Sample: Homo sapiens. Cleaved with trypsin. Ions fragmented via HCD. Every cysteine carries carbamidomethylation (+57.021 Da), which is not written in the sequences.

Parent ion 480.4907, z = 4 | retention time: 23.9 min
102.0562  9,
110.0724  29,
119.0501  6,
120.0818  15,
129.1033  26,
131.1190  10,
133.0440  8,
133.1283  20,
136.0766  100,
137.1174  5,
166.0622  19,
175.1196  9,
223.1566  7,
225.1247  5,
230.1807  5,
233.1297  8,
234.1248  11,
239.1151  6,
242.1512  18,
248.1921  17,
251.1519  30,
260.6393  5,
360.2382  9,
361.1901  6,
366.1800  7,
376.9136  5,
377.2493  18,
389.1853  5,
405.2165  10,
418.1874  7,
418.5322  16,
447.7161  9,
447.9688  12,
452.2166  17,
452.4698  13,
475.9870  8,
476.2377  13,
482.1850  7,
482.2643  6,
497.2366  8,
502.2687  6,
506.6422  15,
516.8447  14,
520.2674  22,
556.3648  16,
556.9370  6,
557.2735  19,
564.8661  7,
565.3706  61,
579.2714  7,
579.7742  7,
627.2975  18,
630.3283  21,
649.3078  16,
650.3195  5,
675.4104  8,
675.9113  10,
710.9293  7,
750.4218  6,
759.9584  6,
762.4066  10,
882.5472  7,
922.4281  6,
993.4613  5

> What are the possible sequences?
* IHTGEKPYACLECGKR (near certain)

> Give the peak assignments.
imm(E) at 102.0562, imm(H) at 110.0724, imm(C(cam)) at 133.0440, imm(Y) at 136.0766, y1 at 175.1196, a2 at 223.1566, b2 at 251.1519, y4^2+ at 260.6393, y3 at 360.2382, y10^3+ at 418.5322, y15^4+ at 452.2166, y15^4+ M+1 at 452.4698, p-18^4+ at 475.9870, p-17^4+ at 476.2377, y8^2+ at 497.2366, y4 at 520.2674, y14^3+ at 556.9370, b10^2+ at 579.2714, b10^2+ M+1 at 579.7742, y10^2+ at 627.2975, y5 at 649.3078, y6 at 762.4066, y7 at 922.4281, y8 at 993.4613